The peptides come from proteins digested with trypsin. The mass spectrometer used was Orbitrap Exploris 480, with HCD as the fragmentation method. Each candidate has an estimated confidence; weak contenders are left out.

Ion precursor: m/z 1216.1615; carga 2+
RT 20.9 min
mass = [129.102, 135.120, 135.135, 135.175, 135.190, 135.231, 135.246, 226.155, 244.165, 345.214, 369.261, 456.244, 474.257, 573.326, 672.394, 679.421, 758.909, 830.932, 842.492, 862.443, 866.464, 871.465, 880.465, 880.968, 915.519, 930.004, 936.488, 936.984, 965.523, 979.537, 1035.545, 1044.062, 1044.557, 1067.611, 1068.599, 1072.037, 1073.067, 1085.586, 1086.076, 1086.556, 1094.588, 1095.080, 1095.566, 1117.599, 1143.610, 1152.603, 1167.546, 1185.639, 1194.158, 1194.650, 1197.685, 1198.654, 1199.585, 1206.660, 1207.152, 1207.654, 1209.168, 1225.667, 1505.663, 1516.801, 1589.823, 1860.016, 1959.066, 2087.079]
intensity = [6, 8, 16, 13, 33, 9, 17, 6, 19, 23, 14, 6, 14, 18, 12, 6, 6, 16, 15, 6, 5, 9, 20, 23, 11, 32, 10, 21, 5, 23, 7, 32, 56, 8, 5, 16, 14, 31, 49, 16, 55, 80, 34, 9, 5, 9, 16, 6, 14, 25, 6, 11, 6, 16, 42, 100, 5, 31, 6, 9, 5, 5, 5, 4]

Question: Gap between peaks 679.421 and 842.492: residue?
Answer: The interval measures 163.071 and matches tyrosine (Y), residue mass 163.063.

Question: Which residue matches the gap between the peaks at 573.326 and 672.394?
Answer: The interval measures 99.068 and matches valine (V), residue mass 99.068.

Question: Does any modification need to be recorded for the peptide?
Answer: No modifications to list.

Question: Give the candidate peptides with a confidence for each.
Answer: VLRPVNYPQGTPGHGSVVVETPK 0.99

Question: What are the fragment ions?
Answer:
- y1-H2O+, 129.102
- y2-H2O+, 226.155
- y2+, 244.165
- y3+, 345.214
- b3+, 369.261
- y4-H2O+, 456.244
- y4+, 474.257
- y5+, 573.326
- y6+, 672.394
- b6+, 679.421
- b14++, 758.909
- b16++, 830.932
- b7+, 842.492
- b17-H2O++, 871.465
- b17++, 880.465
- b17++ 13C, 880.968
- y9+, 915.519
- b18++, 930.004
- b19++, 979.537
- y10-NH3+, 1035.545
- b20++, 1044.062
- b20++ 13C, 1044.557
- b9+, 1067.611
- b21-H2O++, 1085.586
- b21-NH3++, 1086.076
- b21++, 1094.588
- y12+, 1206.660
- p-H2O++, 1207.152
- p-NH3++, 1207.654
- b11+, 1225.667
- b14+, 1516.801
- y16+, 1589.823
- b20+, 2087.079

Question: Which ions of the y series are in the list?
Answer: y2, y3, y4, y5, y6, y9, y12 and y16.

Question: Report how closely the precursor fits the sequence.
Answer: Expected m/z 1216.1582; deviation +2.7 ppm.

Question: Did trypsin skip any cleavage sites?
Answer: None present.